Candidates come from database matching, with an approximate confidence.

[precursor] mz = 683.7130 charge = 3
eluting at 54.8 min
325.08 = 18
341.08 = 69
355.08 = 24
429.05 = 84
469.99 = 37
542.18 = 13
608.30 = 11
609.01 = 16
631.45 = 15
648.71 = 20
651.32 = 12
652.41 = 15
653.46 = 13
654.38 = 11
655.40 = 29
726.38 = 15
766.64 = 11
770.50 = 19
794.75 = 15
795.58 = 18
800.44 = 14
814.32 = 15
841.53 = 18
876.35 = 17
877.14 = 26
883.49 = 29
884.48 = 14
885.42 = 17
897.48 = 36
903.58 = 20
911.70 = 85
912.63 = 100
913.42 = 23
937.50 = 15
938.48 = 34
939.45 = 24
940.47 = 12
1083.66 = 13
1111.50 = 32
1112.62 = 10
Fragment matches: y9^2 = 469.99 | y18^3 = 608.30 | b6 = 655.40 | y7 = 726.38 | y15^2 = 766.64 | y16^2 = 794.75 | y8 = 841.53 | y17^2 = 876.35 | y18^2 = 911.70 | y9 = 938.48 | y9 isotope = 939.45 | b11 = 1111.50 | b11 isotope = 1112.62
Putative peptide: LIAYGHLTGNAPDSTTPGK[+4.0251]K[+4.0251]
Certainty: 0.90
PTMs: a SILAC label on K19 and a SILAC label on K20
Theoretical neutral mass: 2048.1142 Da
Error: +1.4 ppm
Intensity explained: 33%
Source protein: Brefeldin A-inhibited guanine nucleotide-exchange protein 1 (ARFGEF1, Q9Y6D6)
Protein's organism: Homo sapiens
Observed mass: 2048.117 Da

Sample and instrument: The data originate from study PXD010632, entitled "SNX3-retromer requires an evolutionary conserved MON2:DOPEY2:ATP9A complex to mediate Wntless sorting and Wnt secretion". The sample originates from Homo sapiens. Experimental condition: strain: RPE-1; material: cell lysate; extract: GFP nanotrap immunoprecipitation; silac channels: GFP (light), GFP-SNX3 (medium), GFP-SNX12 (heavy). The protease used was trypsin. Instrument: LTQ Orbitrap Velos, CID. MS2 resolution: low (0.5 m/z tolerance).